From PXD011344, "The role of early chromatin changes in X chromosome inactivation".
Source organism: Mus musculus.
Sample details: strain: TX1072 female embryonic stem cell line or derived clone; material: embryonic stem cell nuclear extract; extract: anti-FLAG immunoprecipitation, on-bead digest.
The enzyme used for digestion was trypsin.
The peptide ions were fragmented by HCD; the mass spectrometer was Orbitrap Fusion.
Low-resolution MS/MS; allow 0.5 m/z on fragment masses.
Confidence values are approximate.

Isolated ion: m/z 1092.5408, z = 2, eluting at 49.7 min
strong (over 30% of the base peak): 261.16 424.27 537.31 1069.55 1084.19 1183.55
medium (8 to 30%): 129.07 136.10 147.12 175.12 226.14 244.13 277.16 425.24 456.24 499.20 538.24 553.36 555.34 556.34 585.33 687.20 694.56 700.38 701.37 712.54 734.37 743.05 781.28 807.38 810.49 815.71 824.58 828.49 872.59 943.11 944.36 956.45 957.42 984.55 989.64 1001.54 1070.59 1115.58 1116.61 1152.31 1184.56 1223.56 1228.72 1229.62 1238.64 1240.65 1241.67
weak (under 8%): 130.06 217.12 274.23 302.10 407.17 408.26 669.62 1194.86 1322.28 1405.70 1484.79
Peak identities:
- y1, 147.12
- y2, 261.16
- y3, 424.27
- y4, 537.31
- y5, 700.38
- y8, 1001.54
- y9, 1115.58
- y10, 1228.72
- b4, 456.24
- b5, 585.33
- b7, 828.49
- b8, 956.45
- b9, 1069.55
- b10, 1183.55
- b11, 1240.65
- b12++, 669.62
- b13, 1484.79
- b13++, 743.05
- b14++, 824.58
- y1-H2O, 129.07
- y2-NH3, 244.13
- y3-NH3, 407.17
- y8-NH3, 984.55
- b7-H2O, 810.49
- b11-NH3, 1223.56
- imm. Y, 136.10
- y3 iso1, 425.24
- b8 iso1, 957.42
- b9 iso1, 1070.59
- y9 iso1, 1116.61
- b10 iso1, 1184.56
- b11 iso1, 1241.67
Best candidate: GREIENEQINGPFYLYNK (almost certain)
Chemical formula: C98H146N26O31; Theoretical neutral mass: 2183.0647 Da; Mass error: +1.1 ppm; Explained intensity: 57%; Backbone bonds with an ion: 13 of 17; Species: Mus musculus; Measured neutral mass: 2183.067 Da